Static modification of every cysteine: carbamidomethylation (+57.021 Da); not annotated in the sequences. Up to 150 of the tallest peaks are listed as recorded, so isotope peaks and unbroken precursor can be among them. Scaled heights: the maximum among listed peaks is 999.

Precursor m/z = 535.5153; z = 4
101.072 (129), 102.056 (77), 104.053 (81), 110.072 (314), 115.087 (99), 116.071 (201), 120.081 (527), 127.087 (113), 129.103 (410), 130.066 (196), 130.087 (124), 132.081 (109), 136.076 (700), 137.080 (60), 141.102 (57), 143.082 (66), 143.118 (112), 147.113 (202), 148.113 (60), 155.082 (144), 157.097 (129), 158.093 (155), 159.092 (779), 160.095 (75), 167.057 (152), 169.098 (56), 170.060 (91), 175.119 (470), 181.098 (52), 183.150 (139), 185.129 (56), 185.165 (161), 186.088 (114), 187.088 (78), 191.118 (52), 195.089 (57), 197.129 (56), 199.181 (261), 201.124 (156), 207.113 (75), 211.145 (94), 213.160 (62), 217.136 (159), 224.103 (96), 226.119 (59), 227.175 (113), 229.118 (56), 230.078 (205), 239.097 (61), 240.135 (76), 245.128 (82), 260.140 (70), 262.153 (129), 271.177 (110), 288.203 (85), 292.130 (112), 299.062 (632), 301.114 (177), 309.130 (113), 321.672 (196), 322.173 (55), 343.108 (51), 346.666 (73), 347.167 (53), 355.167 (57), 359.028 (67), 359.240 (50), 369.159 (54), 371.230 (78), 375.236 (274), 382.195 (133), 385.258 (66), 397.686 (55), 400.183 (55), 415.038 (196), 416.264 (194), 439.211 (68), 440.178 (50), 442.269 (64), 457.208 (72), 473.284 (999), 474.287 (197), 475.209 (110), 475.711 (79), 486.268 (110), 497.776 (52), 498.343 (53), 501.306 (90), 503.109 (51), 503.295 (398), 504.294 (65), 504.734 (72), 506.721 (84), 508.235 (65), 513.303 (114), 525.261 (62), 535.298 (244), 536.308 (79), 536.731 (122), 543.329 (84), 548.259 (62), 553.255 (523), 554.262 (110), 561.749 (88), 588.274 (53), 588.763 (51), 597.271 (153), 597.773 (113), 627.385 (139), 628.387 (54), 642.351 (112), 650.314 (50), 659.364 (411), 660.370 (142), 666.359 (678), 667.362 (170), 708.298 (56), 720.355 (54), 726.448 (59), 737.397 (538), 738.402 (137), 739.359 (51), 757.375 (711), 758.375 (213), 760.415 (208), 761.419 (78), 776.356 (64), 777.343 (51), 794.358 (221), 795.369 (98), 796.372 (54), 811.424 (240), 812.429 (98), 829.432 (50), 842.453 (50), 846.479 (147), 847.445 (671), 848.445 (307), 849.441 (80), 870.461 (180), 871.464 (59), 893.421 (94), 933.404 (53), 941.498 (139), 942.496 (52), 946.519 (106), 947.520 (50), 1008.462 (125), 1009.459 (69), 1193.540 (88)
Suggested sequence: MIHGNPSGVDNAVSTWGGALR (confidence 0.99)
Modifications: none; Formula: C91H143N29O29S; Calculated monoisotopic mass: 2138.0327 Da; Matched intensity: 39%; Backbone bonds with an ion: 18 of 20; From protein: Mevalonate kinase (MVK, Q03426); Protein positions: 195-215; Measured neutral mass: 2138.032 Da; Order not fixed by the main ion series: M1-I2, S7-G8
Marked peaks:
- y1 +R, 175.119
- y2 +L, 288.203
- y3 +A, 359.240
- y4 +G, 416.264
- y5 +G, 473.284
- y6 +W, 659.364
- y7 +T, 760.415
- y8 +S, 847.445
- y9 +V, 946.519
- b2 +MI, 245.128
- b3 +H, 382.195
- b4 +G, 439.211
- b5 +N, 553.255
- b6 +P, 650.314
- b8 +SG, 794.358
- b8^2, 397.686
- b9 +V, 893.421
- b10 +D, 1008.462
- b10^2, 504.734
- b11^2 +N, 561.749
- b12 +A, 1193.540
- b12^2, 597.271
- y1-17, 158.093
- y2-17, 271.177
- y6-17^2, 321.672
- y8-18, 829.432
- b8-18, 776.356
- b8-17, 777.343
- b12-18^2, 588.274
- b12-17^2, 588.763
- a2, 217.136
- a5, 525.261
- int. GGA, 186.088
- int. DNA, 301.114
- int. HGN, 309.130
- int. VDNA, 400.183
- imm. M, 104.053
- imm. H, 110.072
- imm. W, 159.092
- imm. W+i, 160.095
- y6-17^2+i, 322.173
- y5+i, 474.287
- b5+i, 554.262
- b12^2+i, 597.773
- y6+i, 660.370
- y7+i, 761.419
- b8+i, 795.369
- b8+2i, 796.372
- y8+i, 848.445
- y8+2i, 849.441
- y9+i, 947.520
- b10+i, 1009.459

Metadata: Sample organism: Homo sapiens. Sample details: material: liver tissue; method: LC-MS/MS, Q Exactive HF. Peptides were produced with trypsin as the protease. Fragmented using HCD.